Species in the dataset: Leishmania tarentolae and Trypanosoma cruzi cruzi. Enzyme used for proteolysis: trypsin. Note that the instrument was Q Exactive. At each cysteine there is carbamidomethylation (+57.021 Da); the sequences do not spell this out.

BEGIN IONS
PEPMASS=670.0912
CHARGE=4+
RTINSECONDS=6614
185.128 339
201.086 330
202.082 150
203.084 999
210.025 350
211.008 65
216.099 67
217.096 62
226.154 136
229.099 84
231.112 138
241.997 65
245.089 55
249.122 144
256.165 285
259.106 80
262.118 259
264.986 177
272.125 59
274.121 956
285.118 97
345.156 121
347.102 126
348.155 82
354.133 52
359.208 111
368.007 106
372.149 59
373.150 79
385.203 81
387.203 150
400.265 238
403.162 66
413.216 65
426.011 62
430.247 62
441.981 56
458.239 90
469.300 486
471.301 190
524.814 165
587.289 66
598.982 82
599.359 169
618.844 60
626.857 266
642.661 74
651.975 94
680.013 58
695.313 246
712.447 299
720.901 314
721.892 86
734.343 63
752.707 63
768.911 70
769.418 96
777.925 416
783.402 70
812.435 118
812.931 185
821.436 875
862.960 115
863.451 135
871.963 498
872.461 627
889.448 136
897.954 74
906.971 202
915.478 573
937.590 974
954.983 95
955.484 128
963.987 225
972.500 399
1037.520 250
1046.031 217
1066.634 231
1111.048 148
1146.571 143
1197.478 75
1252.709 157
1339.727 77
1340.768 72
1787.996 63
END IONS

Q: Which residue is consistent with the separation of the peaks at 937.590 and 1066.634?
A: The two peaks differ by 129.044; this matches glutamate (E), residue mass 129.043.

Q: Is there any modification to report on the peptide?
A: No, none.

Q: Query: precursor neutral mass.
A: By the relation M = (m/z − 1.00728) × 4, M is 2676.336 Da.

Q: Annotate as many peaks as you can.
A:
y3 +PKR	400.27
y4 +A	471.30
y5 +Q	599.36
y6 +L	712.45
y8 +PK	937.59
y8(2+)	469.30
y9 +E	1066.63
y10 +W	1252.71
y10(2+)	626.86
y11 +S	1339.73
y12(2+) +T	720.90
y13(2+) +N	777.93
y14(2+) +S	821.44
y15(2+) +T	871.96
y16(2+) +S	915.48
y17(2+) +N	972.50
y18(2+) +F	1046.03
b2 +AM	203.08
b3 +A	274.12
b4 +L	387.20
b5 +A	458.24
b6 +E	587.29
b7 +F	734.34
y9-H2O(2+)	524.81
y13-H2O(2+)	768.91
y13-NH3(2+)	769.42
y14-H2O(2+)	812.44
y14-NH3(2+)	812.93
y15-H2O(2+)	862.96
y15-NH3(2+)	863.45
y16-NH3(2+)	906.97
y17-NH3(2+)	963.99
y18-NH3(2+)	1037.52
a4	359.21
a5	430.25
internal AL	185.13
internal AE	201.09
internal NS	202.08
internal NT	216.10
internal PK	226.15
internal ALA	256.17
internal FN	262.12
internal AEF	348.16
internal SWE	403.16
y15(2+) iso1	872.46

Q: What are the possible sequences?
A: AMALAEFNSTSNTSWEPKLQAPKR
Conf.: near certain, 99%

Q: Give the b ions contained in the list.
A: b2, b3, b4, b5, b6 and b7.

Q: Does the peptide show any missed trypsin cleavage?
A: 2 missed: after K18 and K23.

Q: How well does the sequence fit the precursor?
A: The error is +1.0 ppm, given a calculated m/z of 670.0905.

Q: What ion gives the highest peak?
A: m/z 203.084 represents b2, namely the first 2 residues (AM), charge 1+.